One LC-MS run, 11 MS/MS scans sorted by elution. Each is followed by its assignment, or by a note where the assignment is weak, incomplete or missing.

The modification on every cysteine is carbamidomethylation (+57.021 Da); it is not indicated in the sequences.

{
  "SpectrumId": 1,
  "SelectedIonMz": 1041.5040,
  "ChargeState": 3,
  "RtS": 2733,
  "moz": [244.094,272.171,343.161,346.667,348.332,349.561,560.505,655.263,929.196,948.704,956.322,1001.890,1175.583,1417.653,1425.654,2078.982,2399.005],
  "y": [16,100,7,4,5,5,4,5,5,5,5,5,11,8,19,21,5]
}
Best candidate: DQVADGSVPEETLKTQEEEEVPRAPDPR isolated at M+1
Match confidence: tentative
Measured neutral mass: 3121.490 Da (M+1 peak)
Fragment annotation: 244.094 = b2 | 272.171 = y2 | 343.161 = b3 | 655.263 = b7-H2O | 1175.583 = y20 2+ | 1425.654 = b26 2+

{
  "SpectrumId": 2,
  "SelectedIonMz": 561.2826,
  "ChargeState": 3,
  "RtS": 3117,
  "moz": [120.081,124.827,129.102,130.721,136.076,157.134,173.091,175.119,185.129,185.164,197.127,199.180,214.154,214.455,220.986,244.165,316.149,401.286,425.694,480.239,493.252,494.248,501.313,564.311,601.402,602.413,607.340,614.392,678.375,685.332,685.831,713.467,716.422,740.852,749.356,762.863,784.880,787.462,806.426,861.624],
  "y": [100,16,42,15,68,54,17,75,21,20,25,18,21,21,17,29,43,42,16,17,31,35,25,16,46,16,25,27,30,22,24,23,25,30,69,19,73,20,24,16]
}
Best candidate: LAQENTSEADSLLLR and a sodium ion in place of a proton (+21.982 Da), position not fixed by the fragments
Match confidence: fairly confident
Protein match: linoleate 8R-lipoxygenase (ASPBRDRAFT_127895, A0A1L9UH05); Measured neutral mass: 1680.826 Da
Fragment annotation: 157.134 = a2 | 175.119 = y1 | 185.129 = b2 | 316.149 = int DSL | 401.286 = y3 | 601.402 = y5 | 685.332 = y12 2+ | 685.831 = y12 2+ M+1 | 716.422 = y6 | 740.852 = y13-NH3 2+ | 749.356 = y13 2+ | 784.880 = y14 2+ | 787.462 = y7

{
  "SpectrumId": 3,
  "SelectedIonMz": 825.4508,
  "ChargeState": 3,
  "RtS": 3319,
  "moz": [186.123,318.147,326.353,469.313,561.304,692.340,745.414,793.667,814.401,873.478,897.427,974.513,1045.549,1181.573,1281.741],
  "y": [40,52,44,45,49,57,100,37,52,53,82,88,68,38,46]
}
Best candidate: GKVALITGGGSGIGLM[+15.9949]ATQALATNGAK isolated at M+1
Match confidence: fairly confident
Molecular formula: C105H185N31O35S; Explained intensity: 64%; Bond coverage: 8 of 26; Protein match: Uncharacterized protein (ASPBRDRAFT_137436, A0A1L9U4Y3); Measured neutral mass: 2473.331 Da (M+1 peak)
Fragment annotation: 186.123 = b2 | 318.147 = int GLM[+15.9949] | 469.313 = b5 | 561.304 = y6 | 745.414 = y8 | 873.478 = y9 | 974.513 = y10 | 1045.549 = y11 | 1281.741 = b15

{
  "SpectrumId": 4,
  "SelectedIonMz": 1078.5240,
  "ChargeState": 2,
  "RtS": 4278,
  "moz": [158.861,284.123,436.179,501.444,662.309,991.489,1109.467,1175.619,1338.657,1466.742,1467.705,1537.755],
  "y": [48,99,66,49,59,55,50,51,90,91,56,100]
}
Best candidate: PADSTFAGAYAISDDSEVVLK
Match confidence: fairly confident
Molecular formula: C95H146N22O35; Explained intensity: 60%; Bond coverage: 6 of 20; Protein match: Phosphatidylserine decarboxylase (ASPBRDRAFT_49221, A0A1L9U396); Measured neutral mass: 2155.033 Da; Peptide ends: one end was not made by the enzyme
Fragment annotation: 284.123 = b3 | 991.489 = y9 | 1175.619 = y11 | 1338.657 = y12 | 1466.742 = y14 | 1537.755 = y15

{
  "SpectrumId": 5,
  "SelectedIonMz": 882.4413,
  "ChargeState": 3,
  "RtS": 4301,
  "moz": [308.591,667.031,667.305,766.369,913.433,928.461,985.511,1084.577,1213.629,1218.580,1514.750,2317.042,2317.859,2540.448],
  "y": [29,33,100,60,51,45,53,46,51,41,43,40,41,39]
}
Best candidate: LGVSSAHIYGVEVNTGFFVGNYGEK isolated at M+1
Match confidence: fairly confident
Molecular formula: C121H178N30O37; Explained intensity: 60%; Bond coverage: 7 of 24; Protein match: allantoicase (ASPBRDRAFT_115966, A0A1L9UW84); Measured neutral mass: 2644.302 Da (M+1 peak)
Fragment annotation: 667.305 = y6 | 766.369 = y7 | 913.433 = y8 | 985.511 = b10 | 1084.577 = b11 | 1213.629 = b12 | 1218.580 = y11

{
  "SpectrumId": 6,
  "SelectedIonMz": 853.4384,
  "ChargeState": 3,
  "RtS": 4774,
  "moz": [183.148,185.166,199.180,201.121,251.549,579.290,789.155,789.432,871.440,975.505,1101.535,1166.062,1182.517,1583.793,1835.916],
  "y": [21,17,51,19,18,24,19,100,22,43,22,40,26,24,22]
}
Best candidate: LIEDGKCRPLVDSVWPLEQFR isolated at M+1
Match confidence: tentative
Measured neutral mass: 2557.293 Da (M+1 peak)
Fragment annotation: 199.180 = a2 | 579.290 = y4 | 789.432 = y6 | 975.505 = y7 | 1166.062 = y19 2+

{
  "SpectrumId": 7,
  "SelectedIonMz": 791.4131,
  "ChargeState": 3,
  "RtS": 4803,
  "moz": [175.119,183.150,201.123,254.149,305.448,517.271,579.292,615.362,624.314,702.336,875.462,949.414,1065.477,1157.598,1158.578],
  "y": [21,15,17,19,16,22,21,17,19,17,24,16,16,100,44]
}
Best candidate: QEYPALLASLQPGQATSVLNDR isolated at M+1
Match confidence: tentative
Measured neutral mass: 2371.217 Da (M+1 peak)
Fragment annotation: 175.119 = y1 | 201.123 = int SL | 517.271 = y4 | 579.292 = y11 2+ | 702.336 = b6 | 875.462 = y8 | 1157.598 = y11

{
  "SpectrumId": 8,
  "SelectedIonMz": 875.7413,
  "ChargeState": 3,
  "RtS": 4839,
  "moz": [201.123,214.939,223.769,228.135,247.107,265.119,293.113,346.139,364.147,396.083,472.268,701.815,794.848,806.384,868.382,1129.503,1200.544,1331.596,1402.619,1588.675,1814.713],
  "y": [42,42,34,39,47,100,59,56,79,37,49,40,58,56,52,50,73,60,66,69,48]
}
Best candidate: EYALANNLFWAMAEGHACEISAR isolated at M+1
Match confidence: fairly confident
Molecular formula: C115H170N32O35S2; Explained intensity: 78%; Bond coverage: 9 of 22; Protein match: ATP synthase subunit gamma (ASPBRDRAFT_52976, A0A1L9UTK2); Measured neutral mass: 2624.202 Da (M+1 peak)
Fragment annotation: 201.123 = int IS | 228.135 = int NL | 265.119 = a2 | 293.113 = b2 | 346.139 = b3-H2O | 364.147 = b3 | 701.815 = y13 2+ | 794.848 = y14 2+ | 806.384 = y7 | 868.382 = y15 2+ | 1129.503 = y10 | 1200.544 = y11 | 1331.596 = y12 | 1402.619 = y13 | 1588.675 = y14

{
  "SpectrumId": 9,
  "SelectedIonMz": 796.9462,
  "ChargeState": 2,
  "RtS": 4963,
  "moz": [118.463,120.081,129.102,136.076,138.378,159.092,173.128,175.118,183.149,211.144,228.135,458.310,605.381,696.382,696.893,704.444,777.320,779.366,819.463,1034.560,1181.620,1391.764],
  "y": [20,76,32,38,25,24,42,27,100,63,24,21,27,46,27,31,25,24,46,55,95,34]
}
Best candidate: VTPLFSQDVFGIIR isolated at M+1
Match confidence: confident
Molecular formula: C75H118N18O20; Explained intensity: 74%; Bond coverage: 8 of 13; Protein match: Pre-mRNA-splicing factor RSE1 (ASPBRDRAFT_205603, A0A1L9UNL8); Measured neutral mass: 1591.878 Da (M+1 peak)
Fragment annotation: 120.081 = F immonium | 173.128 = a2 | 175.118 = y1 | 183.149 = int PL-CO | 211.144 = int PL | 458.310 = y4 | 605.381 = y5 | 696.382 = y12 2+ | 704.444 = y6 | 819.463 = y7 | 1034.560 = y9 | 1181.620 = y10 | 1391.764 = y12

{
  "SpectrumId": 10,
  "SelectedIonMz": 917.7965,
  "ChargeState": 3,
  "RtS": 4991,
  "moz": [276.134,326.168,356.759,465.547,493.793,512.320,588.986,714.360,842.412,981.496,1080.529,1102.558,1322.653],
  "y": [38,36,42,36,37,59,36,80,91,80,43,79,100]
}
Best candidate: RLELPEENVEAFGYFLQFQYTR isolated at M+2
Match confidence: fairly confident
Molecular formula: C128H185N31O37; Explained intensity: 70%; Bond coverage: 6 of 21; Protein match: BTB domain-containing protein (ASPBRDRAFT_34341, A0A1L9U7A0); Measured neutral mass: 2750.368 Da (M+2 peak)
Fragment annotation: 276.134 = int QF | 512.320 = b4 | 714.360 = y5 | 842.412 = y6 | 981.496 = b8 | 1102.558 = y8 | 1322.653 = y10

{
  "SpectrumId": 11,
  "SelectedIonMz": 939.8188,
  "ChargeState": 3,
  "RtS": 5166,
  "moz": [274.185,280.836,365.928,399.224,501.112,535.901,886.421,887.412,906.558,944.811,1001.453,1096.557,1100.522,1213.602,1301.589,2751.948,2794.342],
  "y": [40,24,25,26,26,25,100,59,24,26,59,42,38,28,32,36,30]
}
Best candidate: LLISSTSLVDNSVWSIVDPESPSDVR isolated at M+2
Match confidence: tentative
Measured neutral mass: 2816.435 Da (M+2 peak)
Fragment annotation: 274.185 = y2 | 886.421 = y8 | 1001.453 = y9 | 1100.522 = y10 | 1213.602 = y11

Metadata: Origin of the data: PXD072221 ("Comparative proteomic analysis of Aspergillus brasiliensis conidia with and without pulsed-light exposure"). The sample was taken from Aspergillus brasiliensis CBS 101740. Conditions of this sample: strain: CBS 101740; material: conidia; treatment: pulsed light; dose: 1.24 J/cm2. Digestion was done with trypsin. Measured on Q Exactive HF.